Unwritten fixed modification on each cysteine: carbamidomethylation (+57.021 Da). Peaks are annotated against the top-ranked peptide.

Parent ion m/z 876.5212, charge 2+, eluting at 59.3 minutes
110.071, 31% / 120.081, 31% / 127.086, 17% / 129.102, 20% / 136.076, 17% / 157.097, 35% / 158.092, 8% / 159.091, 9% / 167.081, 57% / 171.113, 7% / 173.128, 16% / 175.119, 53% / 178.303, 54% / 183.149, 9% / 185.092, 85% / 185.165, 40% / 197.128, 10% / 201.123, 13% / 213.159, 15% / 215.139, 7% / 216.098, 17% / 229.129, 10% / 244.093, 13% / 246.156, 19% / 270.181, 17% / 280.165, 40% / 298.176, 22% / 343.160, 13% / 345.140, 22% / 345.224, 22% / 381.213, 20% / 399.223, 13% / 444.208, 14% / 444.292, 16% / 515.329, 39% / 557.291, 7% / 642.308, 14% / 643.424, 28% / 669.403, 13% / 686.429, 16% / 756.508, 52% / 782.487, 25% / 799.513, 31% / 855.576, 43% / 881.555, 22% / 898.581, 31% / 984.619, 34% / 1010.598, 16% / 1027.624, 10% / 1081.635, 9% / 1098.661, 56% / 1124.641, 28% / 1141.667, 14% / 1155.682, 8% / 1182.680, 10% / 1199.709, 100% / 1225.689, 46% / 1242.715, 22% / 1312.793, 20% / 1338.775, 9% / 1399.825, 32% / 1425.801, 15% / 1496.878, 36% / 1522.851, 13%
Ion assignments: none
Possible sequences: none found
Neutral mass: 1751.028 Da

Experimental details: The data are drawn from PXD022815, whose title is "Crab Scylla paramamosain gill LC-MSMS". Origin (species): Scylla paramamosain. The sample was digested using trypsin. Data were collected with HCD fragmentation on Orbitrap Fusion Lumos.